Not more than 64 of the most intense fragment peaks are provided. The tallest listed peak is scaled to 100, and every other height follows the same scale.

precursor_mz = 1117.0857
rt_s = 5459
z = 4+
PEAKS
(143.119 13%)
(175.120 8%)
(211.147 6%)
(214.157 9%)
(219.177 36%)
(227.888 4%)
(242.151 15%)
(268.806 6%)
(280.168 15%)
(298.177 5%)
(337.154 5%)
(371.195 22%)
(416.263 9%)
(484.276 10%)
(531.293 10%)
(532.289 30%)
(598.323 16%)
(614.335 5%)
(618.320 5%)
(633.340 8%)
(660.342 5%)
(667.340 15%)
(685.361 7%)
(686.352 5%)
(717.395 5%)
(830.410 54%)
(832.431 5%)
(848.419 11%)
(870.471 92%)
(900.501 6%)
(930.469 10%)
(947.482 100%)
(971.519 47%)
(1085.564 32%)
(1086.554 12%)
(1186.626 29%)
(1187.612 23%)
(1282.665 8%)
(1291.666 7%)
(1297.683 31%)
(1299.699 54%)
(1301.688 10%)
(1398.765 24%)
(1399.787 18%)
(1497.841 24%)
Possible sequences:
  [+57.0215]-LAELNSYVPVTAYTGPLVEDFLSGFQVVVLTNTPLEDQLR (confidence 40%)
  another sequence or form (confidence 60%)
Precursor neutral mass: 4464.314 Da
Fragment annotation: 143.12 (a1); 175.12 (y1); 211.15 (internal PL); 214.16 (a2); 242.15 (b2); 280.17 (internal PVT-H2O); 298.18 (internal PVT); 371.20 (b3); 416.26 (y3); 484.28 (b4); 531.29 (y4); 598.32 (b5); 660.34 (y5); 667.34 (b6-H2O); 685.36 (b6); 830.41 (b7-H2O); 848.42 (b7); 870.47 (y7); 930.47 (b8-NH3); 947.48 (b8); 971.52 (y8); 1085.56 (y9); 1186.63 (y10); 1187.61 (y21-NH3^2); 1282.67 (y11-NH3); 1297.68 (b12-H2O); 1299.70 (y11); 1301.69 (y23-NH3^2); 1398.77 (y12); 1497.84 (y13)

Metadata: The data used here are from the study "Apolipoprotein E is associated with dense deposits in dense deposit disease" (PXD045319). Derived from Homo sapiens. The sample: material: laser-microdissected glomeruli (FFPE kidney biopsy); clinical group: dense deposit disease. Digestion was done with trypsin.